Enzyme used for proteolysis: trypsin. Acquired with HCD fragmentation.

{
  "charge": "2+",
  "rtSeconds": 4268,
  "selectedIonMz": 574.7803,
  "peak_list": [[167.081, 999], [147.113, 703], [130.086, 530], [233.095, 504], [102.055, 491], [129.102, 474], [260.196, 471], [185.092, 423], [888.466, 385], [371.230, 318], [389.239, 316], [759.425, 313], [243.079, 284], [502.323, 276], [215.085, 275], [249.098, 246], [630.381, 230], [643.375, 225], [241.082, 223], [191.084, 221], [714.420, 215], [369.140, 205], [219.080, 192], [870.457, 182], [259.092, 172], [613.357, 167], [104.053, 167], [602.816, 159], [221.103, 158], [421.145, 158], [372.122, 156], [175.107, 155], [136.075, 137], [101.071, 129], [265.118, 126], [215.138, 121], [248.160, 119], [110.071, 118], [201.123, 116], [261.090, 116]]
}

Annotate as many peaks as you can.
- y1, 147.113
- y2, 260.196
- y3, 389.239
- y4, 502.323
- y5, 630.381
- y6, 759.425
- y7, 888.466
- b2, 261.090
- y1-18, 129.102
- y1-17, 130.086
- y3-18, 371.230
- y5-17, 613.357
- y7-18, 870.457
- b2-18, 243.079
- b3-18, 372.122
- a1, 102.055
- a2, 233.095
- EE-18 internal, 241.082
- EE internal, 259.092
- imm. Q, 101.071
- imm. M, 104.053

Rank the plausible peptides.
EMEEQIEIK
Confidence: very strong, 99%
Next best: n/a

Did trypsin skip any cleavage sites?
Zero.